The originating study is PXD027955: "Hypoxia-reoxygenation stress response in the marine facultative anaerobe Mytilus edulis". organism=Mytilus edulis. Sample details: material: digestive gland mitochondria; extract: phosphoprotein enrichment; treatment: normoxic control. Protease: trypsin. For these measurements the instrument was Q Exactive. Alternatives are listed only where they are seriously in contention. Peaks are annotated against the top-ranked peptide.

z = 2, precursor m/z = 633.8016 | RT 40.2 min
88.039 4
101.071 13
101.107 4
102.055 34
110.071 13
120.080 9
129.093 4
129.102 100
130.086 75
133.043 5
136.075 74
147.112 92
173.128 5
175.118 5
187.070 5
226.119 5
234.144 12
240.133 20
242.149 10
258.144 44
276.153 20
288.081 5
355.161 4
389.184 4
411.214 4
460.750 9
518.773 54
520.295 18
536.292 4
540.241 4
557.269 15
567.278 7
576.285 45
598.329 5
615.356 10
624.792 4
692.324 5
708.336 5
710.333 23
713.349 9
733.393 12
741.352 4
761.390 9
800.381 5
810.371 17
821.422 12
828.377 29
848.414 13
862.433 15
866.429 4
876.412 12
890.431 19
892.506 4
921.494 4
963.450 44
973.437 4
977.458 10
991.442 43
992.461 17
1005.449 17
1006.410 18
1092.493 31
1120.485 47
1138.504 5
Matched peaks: y1 +K 147.112, y2 +E 276.153, y6 710.333, y7 +R 866.429, y9++ +GI 518.773, y10++ +N(+0.98) 576.285, b3 +DN(+0.98)G 288.081, b5 +IR 557.269, b7 +PS 741.352, b8 +S 828.377, b9 +Y 991.442, b10 +E 1120.485, y1-H2O 129.102, y1-NH3 130.086, y2-H2O 258.144, y6-H2O 692.324, y7-H2O 848.414, y10-H2O++ 567.278, b5-NH3 540.241, b8-H2O 810.371, b9-H2O 973.437, a1 88.039, a7 713.349, a8 800.381, a9 963.450, a10 1092.493, parent-H2O++ 624.792, Imm-K 101.107, Imm-E 102.055, Imm-Y 136.075
Suggested sequence: DN(+0.98)GIRPSSYEK (99%)
PTMs: deamidation on N2
Calculated mass: 1265.5888 Da
Error: -0.1 ppm
Matched intensity: 73%
Bond coverage: 9 of 10
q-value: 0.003
Species: Mytilus edulis
Neutral mass: 1265.589 Da